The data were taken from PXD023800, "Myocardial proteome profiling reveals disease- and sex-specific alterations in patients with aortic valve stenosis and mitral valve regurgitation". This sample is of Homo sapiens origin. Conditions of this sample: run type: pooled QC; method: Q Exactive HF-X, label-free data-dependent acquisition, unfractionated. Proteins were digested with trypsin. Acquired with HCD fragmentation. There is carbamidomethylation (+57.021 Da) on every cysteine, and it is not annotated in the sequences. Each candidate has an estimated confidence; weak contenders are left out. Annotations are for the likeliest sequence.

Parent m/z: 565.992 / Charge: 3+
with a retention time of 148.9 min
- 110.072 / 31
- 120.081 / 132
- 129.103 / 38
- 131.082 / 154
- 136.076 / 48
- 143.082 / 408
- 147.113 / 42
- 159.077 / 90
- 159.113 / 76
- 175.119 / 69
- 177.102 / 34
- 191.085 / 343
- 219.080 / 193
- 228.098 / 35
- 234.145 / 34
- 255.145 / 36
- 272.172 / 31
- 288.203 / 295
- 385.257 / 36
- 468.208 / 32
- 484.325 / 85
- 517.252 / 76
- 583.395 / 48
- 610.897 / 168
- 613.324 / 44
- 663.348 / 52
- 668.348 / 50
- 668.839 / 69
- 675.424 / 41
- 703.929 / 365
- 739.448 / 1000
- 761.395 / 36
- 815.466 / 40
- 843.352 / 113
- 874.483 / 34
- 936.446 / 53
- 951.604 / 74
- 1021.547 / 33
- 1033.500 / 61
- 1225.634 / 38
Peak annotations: y1 +R 175.12, y2 +P 272.17, y3 +L 385.26, y4 +V 484.33, y5 +V 583.40, y9 951.60, y11^2+ +LR 610.90, y12^2+ +E 675.42, y13^2+ +G 703.93, y14^2+ +A 739.45, b2 +SM 219.08, y2-NH3 255.15, a2 191.09, internal AS-CO 131.08, internal AS 159.08
Putative peptide: SMAGELRPASLVVLPR (99%)
Mods: none; Theoretical neutral mass: 1694.9502 Da; Matched intensity: 59%; Observed mass: 1694.954 Da; Residues whose order the peaks leave open: S1-M2, L6-R7, P8-L11